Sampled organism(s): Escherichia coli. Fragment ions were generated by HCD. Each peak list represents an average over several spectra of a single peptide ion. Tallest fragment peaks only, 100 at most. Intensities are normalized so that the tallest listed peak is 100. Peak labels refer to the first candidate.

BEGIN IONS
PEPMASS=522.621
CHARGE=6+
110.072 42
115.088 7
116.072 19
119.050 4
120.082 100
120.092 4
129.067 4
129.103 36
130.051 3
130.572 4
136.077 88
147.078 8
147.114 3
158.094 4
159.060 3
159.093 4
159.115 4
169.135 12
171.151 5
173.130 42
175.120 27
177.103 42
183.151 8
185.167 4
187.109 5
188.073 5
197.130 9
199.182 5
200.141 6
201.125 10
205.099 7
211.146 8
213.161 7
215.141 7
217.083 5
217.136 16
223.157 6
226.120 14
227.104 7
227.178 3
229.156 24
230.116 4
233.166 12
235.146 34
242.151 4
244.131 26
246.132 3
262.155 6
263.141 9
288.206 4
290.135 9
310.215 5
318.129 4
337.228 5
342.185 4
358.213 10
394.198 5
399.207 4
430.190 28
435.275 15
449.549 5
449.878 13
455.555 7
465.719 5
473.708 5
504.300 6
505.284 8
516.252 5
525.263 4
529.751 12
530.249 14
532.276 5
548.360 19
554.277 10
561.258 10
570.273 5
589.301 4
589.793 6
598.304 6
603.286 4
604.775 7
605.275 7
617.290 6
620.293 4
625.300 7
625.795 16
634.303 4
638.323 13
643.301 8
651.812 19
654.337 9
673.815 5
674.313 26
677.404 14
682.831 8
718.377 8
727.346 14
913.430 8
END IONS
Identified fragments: 175.120 is y1 | 288.206 is y2 | 435.275 is y3 | 548.360 is y4 | 677.404 is y5 | 205.099 is b2 | 158.094 is y1-NH3 | 177.103 is a2 | 358.213 is internal-LMI | 110.072 is Imm-H | 120.082 is Imm-F | 136.077 is Imm-Y
Candidate: GFQSEVKQLLHLMIHSLYSNKEIFLR
Probability correct: 60%
Other contenders: none of these (40%)